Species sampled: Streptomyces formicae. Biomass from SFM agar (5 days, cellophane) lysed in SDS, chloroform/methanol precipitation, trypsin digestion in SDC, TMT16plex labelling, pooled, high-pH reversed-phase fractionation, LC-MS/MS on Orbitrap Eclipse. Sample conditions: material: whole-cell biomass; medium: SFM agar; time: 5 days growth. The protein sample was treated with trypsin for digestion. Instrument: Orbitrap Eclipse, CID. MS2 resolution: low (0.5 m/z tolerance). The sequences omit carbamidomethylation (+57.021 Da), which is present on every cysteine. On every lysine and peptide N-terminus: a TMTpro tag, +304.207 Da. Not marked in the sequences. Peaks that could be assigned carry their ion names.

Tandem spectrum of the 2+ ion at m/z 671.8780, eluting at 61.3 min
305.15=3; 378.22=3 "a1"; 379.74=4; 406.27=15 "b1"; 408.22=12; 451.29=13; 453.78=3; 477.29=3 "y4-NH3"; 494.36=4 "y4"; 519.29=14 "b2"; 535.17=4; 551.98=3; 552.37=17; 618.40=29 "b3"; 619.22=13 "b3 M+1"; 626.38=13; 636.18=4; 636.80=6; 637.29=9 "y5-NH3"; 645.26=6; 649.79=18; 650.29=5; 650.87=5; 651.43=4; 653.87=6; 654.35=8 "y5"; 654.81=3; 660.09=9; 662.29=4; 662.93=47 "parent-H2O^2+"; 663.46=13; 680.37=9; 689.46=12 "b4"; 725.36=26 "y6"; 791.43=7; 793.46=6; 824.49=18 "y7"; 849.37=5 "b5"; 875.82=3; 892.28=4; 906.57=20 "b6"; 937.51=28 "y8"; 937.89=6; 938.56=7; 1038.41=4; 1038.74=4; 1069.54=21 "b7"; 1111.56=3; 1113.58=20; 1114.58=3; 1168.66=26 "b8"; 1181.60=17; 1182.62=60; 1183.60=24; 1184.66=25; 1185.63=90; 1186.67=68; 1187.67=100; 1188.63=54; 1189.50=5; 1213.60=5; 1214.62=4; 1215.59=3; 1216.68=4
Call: TLVACGYVR
How sure: very strong
Close rivals: none
Molecular formula: C53[13C]7H100N14[15N]2O16S
Calculated monoisotopic mass: 1341.7399 Da
Intensity explained: 30%
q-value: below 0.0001
Precursor neutral mass: 1341.741 Da
Order not fixed by the main ion series: none